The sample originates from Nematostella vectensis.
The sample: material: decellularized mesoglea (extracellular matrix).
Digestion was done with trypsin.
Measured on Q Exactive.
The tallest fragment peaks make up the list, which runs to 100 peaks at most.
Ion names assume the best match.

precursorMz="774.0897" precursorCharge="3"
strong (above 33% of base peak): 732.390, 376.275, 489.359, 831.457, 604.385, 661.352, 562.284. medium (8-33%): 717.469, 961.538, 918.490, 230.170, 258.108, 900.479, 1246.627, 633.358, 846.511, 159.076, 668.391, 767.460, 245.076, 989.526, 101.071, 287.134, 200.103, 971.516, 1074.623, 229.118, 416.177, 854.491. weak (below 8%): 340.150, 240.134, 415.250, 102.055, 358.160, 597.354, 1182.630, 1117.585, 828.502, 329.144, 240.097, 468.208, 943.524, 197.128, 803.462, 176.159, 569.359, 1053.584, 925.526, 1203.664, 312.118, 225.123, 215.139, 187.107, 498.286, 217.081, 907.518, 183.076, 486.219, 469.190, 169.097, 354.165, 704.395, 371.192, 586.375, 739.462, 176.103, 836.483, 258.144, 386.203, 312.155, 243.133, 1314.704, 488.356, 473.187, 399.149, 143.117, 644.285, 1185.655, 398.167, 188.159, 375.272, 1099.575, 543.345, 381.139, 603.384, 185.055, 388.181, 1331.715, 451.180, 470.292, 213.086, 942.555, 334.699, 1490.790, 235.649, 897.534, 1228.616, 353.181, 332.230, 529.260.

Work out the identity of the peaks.
101.071 Q immonium | 102.055 E immonium | 159.076 int(SA) | 169.097 int(VS-H2O) | 187.107 int(VS) | 200.103 int(AQ) | 215.139 int(EL-CO) | 217.081 int(DE-CO) | 225.123 int(EL-H2O) | 229.118 int(LD) | 230.170 tag ion | 240.097 int(QE-H2O) | 240.134 int(AVS-H2O) | 243.133 int(EL) | 245.076 int(DE) | 258.108 int(QE) | 258.144 int(AVS) | 287.134 int(SAQ) | 329.144 int(AQE) | 340.150 int(ELD-H2O) | 353.181 int(QEL-H2O) | 358.160 int(ELD) | 371.192 int(QEL) | 376.275 y(1)+ | 386.203 int(VSAQ) | 415.250 b(2)+ | 416.177 int(SAQE) | 473.187 int(DELD) | 486.219 int(QELD) | 489.359 y(2)+ | 498.286 b(3)-CH4SO+ | 562.284 b(3)+ | 586.375 y(3)-H2O+ | 597.354 b(4)-CH4SO+ | 604.385 y(3)+ | 633.358 a(4)+ | 661.352 b(4)+ | 668.391 b(5)-CH4SO+ | 704.395 a(5)+ | 717.469 y(4)+ | 732.390 b(5)+ | 767.460 b(6)-CH4SO+ | 803.462 a(6)+ | 828.502 y(5)-H2O+ | 831.457 b(6)+ | 846.511 y(5)+ | 854.491 b(7)-CH4SO+ | 900.479 b(7)-H2O+ | 918.490 b(7)+ | 925.526 b(8)-CH4SO+ | 943.524 y(6)-H2O+ | 961.538 y(6)+ | 971.516 b(8)-H2O+ | 989.526 b(8)+ | 1053.584 b(9)-CH4SO+ | 1074.623 y(7)+ | 1099.575 b(9)-H2O+ | 1117.585 b(9)+ | 1182.630 b(10)-CH4SO+ | 1185.655 y(8)-H2O+ | 1203.664 y(8)+ | 1228.616 b(10)-H2O+ | 1246.627 b(10)+ | 1314.704 y(9)-NH3+ | 1331.715 y(9)+

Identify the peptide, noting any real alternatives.
(+229.16)-GQM(+15.99)VAVSAQELDELDLK(+229.16)
How sure: secure, 99%

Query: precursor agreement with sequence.
Since the calculated m/z is 774.0872, the error works out to +3.2 ppm.

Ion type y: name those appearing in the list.
y1, y2, y3, y4, y5, y6, y7, y8 and y9.

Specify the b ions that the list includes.
b2, b3, b4, b5, b6, b7, b8, b9 and b10.